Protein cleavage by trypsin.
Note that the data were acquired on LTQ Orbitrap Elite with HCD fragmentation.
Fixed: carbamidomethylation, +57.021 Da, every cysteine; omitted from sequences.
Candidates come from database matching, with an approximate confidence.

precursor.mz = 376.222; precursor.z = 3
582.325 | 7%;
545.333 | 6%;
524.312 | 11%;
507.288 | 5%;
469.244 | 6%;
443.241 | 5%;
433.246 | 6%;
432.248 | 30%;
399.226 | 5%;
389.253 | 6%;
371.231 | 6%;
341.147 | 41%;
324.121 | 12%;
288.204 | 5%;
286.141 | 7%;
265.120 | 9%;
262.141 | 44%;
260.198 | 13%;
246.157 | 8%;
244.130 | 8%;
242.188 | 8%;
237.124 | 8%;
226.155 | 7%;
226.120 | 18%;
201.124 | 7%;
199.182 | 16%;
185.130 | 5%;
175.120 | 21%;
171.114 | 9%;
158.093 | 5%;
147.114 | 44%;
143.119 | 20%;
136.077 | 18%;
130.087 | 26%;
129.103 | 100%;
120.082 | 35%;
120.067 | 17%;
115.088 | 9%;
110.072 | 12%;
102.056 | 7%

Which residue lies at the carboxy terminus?
Lysine, i.e. K.

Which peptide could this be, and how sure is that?
LKPQDLGIDK
Est. probability: 99%

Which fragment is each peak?
y1-H2O (129.103), y1-NH3 (130.087), y1 (147.114), b2 (242.188), y2-H2O (244.130), y2 (262.141), int. DLG (286.141), int. PQD (341.147), int. DLGI (399.226), y4 (432.248), y8^2+ (443.241), int. KPQD (469.244), y9^2+ (507.288), y5 (545.333), b5 (582.325)

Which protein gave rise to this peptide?
Probable electron transfer flavoprotein subunit beta (CAALFM_CR09510CA, A0A1D8PTZ6), residues 219 to 228.

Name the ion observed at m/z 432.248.
Peak at m/z 432.248, assigned y4: the last 4 residues (GIDK), charge 1+.

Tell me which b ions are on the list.
b2 and b5.